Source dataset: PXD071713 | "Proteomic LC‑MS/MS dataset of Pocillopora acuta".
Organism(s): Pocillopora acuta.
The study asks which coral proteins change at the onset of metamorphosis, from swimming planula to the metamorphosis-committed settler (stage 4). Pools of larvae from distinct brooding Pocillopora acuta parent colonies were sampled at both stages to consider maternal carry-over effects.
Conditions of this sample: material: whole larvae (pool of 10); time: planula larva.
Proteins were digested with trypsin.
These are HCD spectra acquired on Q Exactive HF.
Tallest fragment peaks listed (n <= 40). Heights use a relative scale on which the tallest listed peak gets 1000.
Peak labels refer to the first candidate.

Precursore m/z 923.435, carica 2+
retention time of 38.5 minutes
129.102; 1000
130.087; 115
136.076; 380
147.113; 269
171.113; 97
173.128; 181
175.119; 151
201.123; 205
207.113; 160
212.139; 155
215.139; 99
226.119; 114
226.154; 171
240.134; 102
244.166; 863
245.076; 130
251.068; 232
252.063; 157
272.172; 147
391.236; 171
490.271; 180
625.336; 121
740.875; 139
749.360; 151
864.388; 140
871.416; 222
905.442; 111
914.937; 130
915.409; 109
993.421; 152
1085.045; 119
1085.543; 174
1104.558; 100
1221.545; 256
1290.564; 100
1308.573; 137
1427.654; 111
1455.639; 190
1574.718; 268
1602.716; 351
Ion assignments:
147.113: y1+
244.166: y2+
391.236: y3+
625.336: y5+
749.360: b6+
864.388: b7+
993.421: b8+
1221.545: b10+
1308.573: b11+
1455.639: b12+
1602.716: b13+
129.102: y1-H2O+
130.087: y1-NH3+
226.154: y2-H2O+
1290.564: b11-H2O+
1427.654: a12+
1574.718: a13+
914.937: parent-NH3++
173.128: int. LS-CO
201.123: int. LS
245.076: int. DE
136.076: immonium Y
Top candidate: NRYLSDDELDSFFPK (firm)
Calculated monoisotopic mass: 1844.8581 Da; Explained intensity: 69%; Bonds covered: 8 of 14; Precursor neutral mass: 1844.855 Da